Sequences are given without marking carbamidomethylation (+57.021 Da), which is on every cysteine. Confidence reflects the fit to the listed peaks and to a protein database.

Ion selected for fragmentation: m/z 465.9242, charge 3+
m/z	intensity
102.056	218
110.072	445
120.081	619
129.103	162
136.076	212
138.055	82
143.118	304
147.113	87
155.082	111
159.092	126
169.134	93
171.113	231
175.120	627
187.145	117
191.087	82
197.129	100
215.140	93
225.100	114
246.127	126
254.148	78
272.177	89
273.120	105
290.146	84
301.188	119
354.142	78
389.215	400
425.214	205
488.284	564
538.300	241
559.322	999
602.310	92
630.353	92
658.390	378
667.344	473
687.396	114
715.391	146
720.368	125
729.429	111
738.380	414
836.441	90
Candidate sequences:
- HSTVLEAVAVVDR | 0.99
Mods: none | Elemental formula: C60H102N18O20 | Theoretical neutral mass: 1394.7518 Da | Mass error: -0.7 ppm | Backbone bonds with an ion: 10 of 12 | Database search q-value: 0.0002 | Protein match: DUF1611 domain-containing protein (SRIMR7_33125, A0ABY3Z9L2) | Residues: 35-47 | Taxon: Streptomyces rimosus | Measured neutral mass: 1394.751 Da | Residues whose order the peaks leave open: H1-S2, T3-V4
Peak labels: [(102.056, "immonium E"), (110.072, "immonium H"), (143.118, "internal AV-CO"), (171.113, "internal AV"), (175.120, "y1"), (225.100, "b2"), (273.120, "y2-NH3"), (290.146, "y2"), (389.215, "y3"), (425.214, "b4"), (488.284, "y4"), (538.300, "b5"), (559.322, "y5"), (658.390, "y6"), (667.344, "b6"), (720.368, "b7-H2O"), (729.429, "y7"), (738.380, "b7")]

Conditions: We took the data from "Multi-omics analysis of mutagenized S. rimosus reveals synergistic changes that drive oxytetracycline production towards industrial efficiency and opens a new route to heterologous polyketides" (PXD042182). Organism of origin: Streptomyces rimosus subsp. rimosus. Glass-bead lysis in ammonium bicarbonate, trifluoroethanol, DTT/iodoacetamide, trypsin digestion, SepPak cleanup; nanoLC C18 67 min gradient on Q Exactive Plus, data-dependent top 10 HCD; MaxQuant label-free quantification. The sample: material: cells. Peptides were produced with trypsin as the protease. Where isotope peaks gave a fragment's charge, it was converted to its singly charged m/z.